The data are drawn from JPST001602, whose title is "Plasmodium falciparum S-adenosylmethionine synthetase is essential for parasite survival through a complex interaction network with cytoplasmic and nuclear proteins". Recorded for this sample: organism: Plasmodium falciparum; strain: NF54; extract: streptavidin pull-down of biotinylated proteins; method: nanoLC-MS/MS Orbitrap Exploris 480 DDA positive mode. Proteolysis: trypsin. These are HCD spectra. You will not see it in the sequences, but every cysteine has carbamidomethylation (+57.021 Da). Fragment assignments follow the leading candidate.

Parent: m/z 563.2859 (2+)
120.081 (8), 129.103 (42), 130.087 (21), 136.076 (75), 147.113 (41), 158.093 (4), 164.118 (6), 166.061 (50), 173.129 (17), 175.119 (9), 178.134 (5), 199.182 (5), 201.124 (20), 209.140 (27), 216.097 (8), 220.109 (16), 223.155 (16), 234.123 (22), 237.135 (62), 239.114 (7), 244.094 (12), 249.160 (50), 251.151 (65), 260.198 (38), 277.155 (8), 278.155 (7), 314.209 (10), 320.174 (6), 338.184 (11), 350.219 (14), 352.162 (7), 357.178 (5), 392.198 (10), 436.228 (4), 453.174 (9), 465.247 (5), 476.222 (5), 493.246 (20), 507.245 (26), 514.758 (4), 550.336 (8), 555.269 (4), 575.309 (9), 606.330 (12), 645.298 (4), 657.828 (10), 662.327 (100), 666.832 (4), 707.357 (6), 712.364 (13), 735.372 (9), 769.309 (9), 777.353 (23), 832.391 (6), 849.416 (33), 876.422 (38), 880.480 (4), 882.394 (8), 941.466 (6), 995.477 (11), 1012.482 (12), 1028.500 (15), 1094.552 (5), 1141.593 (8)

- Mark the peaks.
  147.113,y(1)+ +K
278.155,y(2)+ +M
392.198,y(3)+ +N
493.246,y(4)+ +T
606.330,y(5)+ +I
735.372,y(6)+ +E
849.416,y(7)+ +N
1012.482,y(8)+ +Y
277.155,b(2)+ +LY
129.103,y(1)-H2O+
130.087,y(1)-NH3+
476.222,y(4)-NH3+
832.391,y(7)-NH3+
249.160,a(2)+
357.178,int NEI
136.076,immonium Y

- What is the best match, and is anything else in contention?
  LYNEITNMK (near certain, 99%)

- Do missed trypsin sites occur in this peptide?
  None.

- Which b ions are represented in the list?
  b2.

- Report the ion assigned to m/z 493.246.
  m/z 493.246 is labelled y(4)+, which refers to the last 4 residues (TNMK), charge 1+.

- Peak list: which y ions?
  y1, y2, y3, y4, y5, y6, y7 and y8.